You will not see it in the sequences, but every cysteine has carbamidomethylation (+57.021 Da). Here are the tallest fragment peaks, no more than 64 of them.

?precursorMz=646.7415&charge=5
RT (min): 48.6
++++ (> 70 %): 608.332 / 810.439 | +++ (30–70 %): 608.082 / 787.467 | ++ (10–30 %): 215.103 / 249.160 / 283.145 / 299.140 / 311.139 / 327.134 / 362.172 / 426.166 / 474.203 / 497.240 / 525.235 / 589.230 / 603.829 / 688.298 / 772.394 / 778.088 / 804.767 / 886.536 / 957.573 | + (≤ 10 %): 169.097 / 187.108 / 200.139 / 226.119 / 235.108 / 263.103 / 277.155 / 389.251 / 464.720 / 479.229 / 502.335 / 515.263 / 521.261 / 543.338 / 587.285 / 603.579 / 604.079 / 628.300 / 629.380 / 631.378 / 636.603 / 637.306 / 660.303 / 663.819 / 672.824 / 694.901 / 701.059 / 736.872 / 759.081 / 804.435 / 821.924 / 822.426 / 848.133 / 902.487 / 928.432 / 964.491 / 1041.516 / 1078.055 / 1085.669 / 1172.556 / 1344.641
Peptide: VDFYYLPGSSPCRSVIMTAKAVGVELNKK, firm
PTMs: only the fixed ones
Formula: C145H233N37O42S2
Precursor error: +1.1 ppm
Share of listed intensity explained: 61%
Backbone bonds with an ion: 17 of 28
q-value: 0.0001
Protein: Glutathione S-transferase D1 (GstD1, P20432)
Protein positions: 2-30
Protein's organism: Drosophila melanogaster
Observed mass: 3228.671 Da
Residues the ladder does not order: V1-D2, P11-I16, T18-A19, G23-V24, N27-K29
Peaks accounted for:
a2 187.11
AK internal 200.14
b2 215.10
DF-CO internal 235.11
YL-CO internal 249.16
DF internal 263.10
YL internal 277.16
FY-CO internal 283.15
YY-CO internal 299.14
FY internal 311.14
YY internal 327.13
b3 362.17
y3 389.25
DFY internal 426.17
FYY internal 474.20
a4 497.24
y4 502.34
b4 525.24
y10++ 543.34
FYYL internal 587.29
DFYY internal 589.23
y12++ 629.38
y5 631.38
a5 660.30
b5 688.30
y13++ 694.90
y19+++ 701.06
y21+++ 759.08
y22+++ 778.09
y7 787.47
y23+++ 810.44
y24+++ 848.13
y8 886.54
y25+++ 902.49
y9 957.57
y10 1085.67

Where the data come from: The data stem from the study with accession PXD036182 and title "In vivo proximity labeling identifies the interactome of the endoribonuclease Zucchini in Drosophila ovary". Organism: Drosophila melanogaster. Sample details: material: ovary; genotype: transgenic Zucchini-TurboID; treatment: bait: Zucchini-TurboID; extract: streptavidin-enriched biotinylated peptides. The proteins underwent trypsin digestion. Fragmentation: HCD; instrument: Orbitrap Eclipse.